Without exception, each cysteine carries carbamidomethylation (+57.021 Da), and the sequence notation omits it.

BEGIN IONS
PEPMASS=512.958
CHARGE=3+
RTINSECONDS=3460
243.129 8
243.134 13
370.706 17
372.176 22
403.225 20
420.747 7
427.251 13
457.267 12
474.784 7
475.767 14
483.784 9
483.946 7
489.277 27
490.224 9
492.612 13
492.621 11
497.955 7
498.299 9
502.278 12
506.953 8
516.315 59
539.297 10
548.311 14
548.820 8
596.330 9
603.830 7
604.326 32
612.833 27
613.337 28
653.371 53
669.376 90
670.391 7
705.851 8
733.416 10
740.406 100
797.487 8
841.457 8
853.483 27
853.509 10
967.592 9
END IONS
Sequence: AKLEELISHILDR (very high)
Molecular formula: C68H117N19O21
Theoretical neutral mass: 1535.8671 Da
Intensity explained: 78%
Bonds covered: 10 of 12
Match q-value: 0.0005
Interpreted peaks:
  243.134 internal LE
  370.706 y6^2+
  372.176 internal LEE
  403.225 y3
  427.251 y7^2+
  474.784 y8-H2O^2+
  483.784 y8^2+
  498.299 y4-H2O
  502.278 b9-H2O^2+
  506.953 parent-H2O^3+
  516.315 y4
  539.297 y9-H2O^2+
  548.311 y9^2+
  603.830 y10-H2O^2+
  604.326 y10-NH3^2+
  612.833 y10^2+
  613.337 y10^2+ iso1
  653.371 y5
  669.376 y11^2+
  733.416 y12^2+
  740.406 y6
  797.487 b7
  853.483 y7

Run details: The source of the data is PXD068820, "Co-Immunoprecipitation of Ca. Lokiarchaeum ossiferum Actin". Material from Candidatus Lokiarchaeum ossiferum was analysed. Sample details: material: formaldehyde-crosslinked cell lysate; treatment: IgG beads (control); extract: immunoprecipitation, on-bead digest. The protein sample was treated with trypsin for digestion. Analysis was carried out on timsTOF HT.